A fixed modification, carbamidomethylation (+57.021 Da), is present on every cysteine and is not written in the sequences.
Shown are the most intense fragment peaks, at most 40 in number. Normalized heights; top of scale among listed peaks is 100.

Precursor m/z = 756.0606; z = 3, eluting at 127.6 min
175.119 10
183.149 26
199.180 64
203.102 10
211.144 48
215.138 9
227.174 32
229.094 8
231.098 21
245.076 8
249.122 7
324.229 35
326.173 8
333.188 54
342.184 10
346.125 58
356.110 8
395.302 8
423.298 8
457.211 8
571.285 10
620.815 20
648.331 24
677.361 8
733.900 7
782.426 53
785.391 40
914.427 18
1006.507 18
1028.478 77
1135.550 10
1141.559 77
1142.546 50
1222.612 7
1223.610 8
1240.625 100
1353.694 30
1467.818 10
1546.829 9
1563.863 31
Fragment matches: 175.119 y1; 333.188 y3; 648.331 y6; 785.391 y7; 914.427 y8; 1028.478 y9; 1141.559 y10; 571.285 y10(2+); 1240.625 y11; 620.815 y11(2+); 1353.694 y12; 677.361 y12(2+); 733.900 y13(2+); 1563.863 y14; 782.426 y14(2+); 227.174 b2; 1222.612 y11-H2O; 1223.610 y11-NH3; 1546.829 y14-NH3; 199.180 a2; 183.149 int. PL-CO; 203.102 int. TE-CO; 211.144 int. PL; 215.138 int. LT; 231.098 int. TE; 245.076 int. ED; 324.229 int. PLI; 342.184 int. MPL; 346.125 int. TED; 423.298 int. PLIV; 457.211 int. DMPL
Assignment: LLTEDMPLIVINEHSLDGTR
Probability correct: 99%
Modifications: none | Error: -3.3 ppm | Observed mass: 2265.160 Da

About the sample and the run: The sample analysed here came from Mytilus edulis. Sample conditions: material: digestive gland mitochondria; extract: phosphoprotein enrichment; treatment: hypoxia-reoxygenation (10 min anoxia, 15 min reoxygenation). Proteins were cut into peptides with trypsin. Instrument: Q Exactive.